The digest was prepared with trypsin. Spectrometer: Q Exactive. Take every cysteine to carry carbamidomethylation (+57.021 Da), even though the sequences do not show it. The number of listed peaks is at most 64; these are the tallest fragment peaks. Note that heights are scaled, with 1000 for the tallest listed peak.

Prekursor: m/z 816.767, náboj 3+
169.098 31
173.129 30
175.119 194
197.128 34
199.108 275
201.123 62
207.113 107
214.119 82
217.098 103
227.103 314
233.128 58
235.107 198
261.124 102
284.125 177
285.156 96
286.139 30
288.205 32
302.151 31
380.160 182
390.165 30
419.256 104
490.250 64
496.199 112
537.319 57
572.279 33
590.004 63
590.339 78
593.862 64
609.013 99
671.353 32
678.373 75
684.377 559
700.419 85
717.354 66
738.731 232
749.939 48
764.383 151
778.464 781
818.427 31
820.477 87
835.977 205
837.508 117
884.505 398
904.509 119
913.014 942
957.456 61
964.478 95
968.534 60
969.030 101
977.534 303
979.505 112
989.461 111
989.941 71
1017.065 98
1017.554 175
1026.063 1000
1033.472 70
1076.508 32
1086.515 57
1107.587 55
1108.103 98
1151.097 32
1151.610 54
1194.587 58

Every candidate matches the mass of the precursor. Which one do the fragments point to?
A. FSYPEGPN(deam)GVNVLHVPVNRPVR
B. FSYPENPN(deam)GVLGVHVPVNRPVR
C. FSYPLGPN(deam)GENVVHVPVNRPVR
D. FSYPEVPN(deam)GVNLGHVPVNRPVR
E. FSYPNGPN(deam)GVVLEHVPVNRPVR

A; FSYPEGPN(deam)GVNVLHVPVNRPVR. b and y ions that find a matching peak: 15 for A, 11 for B, 9 for C, 10 for D and 9 for E.

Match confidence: 99%
Peak assignments: 175.12 (y1); 197.13 (internal VP); 199.11 (internal PE-CO); 207.11 (a2); 214.12 (internal VN); 217.10 (b2-H2O); 227.10 (internal PE); 233.13 (internal YP-CO); 235.11 (b2); 261.12 (internal YP); 284.13 (internal PEG); 380.16 (b3-H2O); 390.17 (internal YPE); 419.26 (y7++); 537.32 (y9++); 593.86 (y10++); 684.38 (y19+++); 700.42 (y12++); 738.73 (y20+++); 778.46 (y14++); 820.48 (y7-NH3); 835.98 (y15++); 837.51 (y7); 884.51 (y16++); 904.51 (y17-NH3++); 913.01 (y17++); 968.53 (y18-H2O++); 969.03 (y18-NH3++); 977.53 (y18++); 1017.07 (y19-H2O++); 1017.55 (y19-NH3++); 1026.06 (y19++); 1107.59 (y20++); 1151.10 (y21++)